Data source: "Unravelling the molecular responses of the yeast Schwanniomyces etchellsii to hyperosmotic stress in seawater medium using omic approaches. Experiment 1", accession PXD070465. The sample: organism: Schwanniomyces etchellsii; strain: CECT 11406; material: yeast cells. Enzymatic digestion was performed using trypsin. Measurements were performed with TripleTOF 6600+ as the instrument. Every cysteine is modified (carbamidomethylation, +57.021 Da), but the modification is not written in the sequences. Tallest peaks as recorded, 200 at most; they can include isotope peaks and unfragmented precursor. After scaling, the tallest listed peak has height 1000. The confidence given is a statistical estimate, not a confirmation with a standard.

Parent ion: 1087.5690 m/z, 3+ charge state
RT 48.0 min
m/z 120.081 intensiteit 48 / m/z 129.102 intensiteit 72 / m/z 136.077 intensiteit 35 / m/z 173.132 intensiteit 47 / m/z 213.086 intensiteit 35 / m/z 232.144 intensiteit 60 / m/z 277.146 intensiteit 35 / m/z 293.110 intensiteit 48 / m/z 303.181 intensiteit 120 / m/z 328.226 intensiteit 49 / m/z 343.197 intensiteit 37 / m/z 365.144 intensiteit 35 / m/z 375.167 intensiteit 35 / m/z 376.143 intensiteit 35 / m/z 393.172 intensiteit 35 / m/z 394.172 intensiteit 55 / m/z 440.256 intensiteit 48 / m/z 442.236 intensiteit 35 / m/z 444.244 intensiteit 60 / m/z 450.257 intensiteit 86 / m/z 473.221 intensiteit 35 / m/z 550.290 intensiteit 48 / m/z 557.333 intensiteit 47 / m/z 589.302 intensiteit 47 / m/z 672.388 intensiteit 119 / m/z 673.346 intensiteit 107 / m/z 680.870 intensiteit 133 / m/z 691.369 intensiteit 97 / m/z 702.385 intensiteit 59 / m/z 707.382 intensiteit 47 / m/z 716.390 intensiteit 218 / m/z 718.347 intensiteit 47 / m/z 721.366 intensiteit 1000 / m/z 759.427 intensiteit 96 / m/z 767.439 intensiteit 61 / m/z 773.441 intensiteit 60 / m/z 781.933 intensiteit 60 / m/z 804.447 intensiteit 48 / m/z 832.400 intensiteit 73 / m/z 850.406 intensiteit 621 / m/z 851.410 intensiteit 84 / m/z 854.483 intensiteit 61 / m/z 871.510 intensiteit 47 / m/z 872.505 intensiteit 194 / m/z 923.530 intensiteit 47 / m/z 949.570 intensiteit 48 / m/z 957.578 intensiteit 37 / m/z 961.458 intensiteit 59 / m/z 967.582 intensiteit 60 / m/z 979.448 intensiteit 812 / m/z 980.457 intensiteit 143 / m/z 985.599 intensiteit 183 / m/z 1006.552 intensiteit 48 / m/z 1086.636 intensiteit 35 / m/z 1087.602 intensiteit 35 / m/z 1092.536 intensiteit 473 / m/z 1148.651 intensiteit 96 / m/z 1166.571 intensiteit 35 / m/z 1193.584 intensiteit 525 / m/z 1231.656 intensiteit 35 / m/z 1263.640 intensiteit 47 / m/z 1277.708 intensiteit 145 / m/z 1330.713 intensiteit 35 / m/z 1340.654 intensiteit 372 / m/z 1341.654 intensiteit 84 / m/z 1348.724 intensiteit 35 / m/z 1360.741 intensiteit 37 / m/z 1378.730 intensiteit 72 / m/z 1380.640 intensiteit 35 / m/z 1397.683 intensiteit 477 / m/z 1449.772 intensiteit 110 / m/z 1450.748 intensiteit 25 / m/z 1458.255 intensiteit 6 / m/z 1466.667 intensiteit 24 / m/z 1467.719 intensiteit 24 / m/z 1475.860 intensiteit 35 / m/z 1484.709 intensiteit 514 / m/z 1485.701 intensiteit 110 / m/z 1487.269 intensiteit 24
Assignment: TVKDLTTLLYETALLTSGFTLEEPSSFAGR 0.99
Calculated mass: 3259.6864 Da; Precursor mass error: -0.4 ppm; Bonds covered: 20 of 29; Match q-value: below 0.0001; Observed mass: 3259.685 Da; Order taken from the database: T1-D4, L15-T16, P24-F27, G29-R30
Ion assignments: 120.08 (immonium F); 136.08 (immonium Y); 173.13 (a2); 232.14 (y2); 303.18 (y3); 328.23 (int(TLL)); 343.20 (int(VKD)); 444.24 (b4); 557.33 (b5); 680.87 (b12-H2O^2); 716.39 (b13-H2O^2); 721.37 (y7); 759.43 (b7); 773.44 (b14-NH3^2); 781.93 (b14^2); 832.40 (y8-H2O); 850.41 (y8); 851.41 (y8 isotope); 854.48 (b8-H2O); 872.51 (b8); 923.53 (b17-H2O^2); 961.46 (y9-H2O); 967.58 (b9-H2O); 979.45 (y9); 980.46 (y9 isotope); 985.60 (b9); 1092.54 (y10); 1148.65 (b10); 1193.58 (y11); 1277.71 (b11); 1340.65 (y12); 1341.65 (y12 isotope); 1360.74 (b12-H2O); 1378.73 (b12); 1380.64 (y13-NH3); 1397.68 (y13); 1449.77 (b13); 1458.26 (y27-NH3^2); 1466.67 (y14-H2O); 1484.71 (y14); 1485.70 (y14 isotope)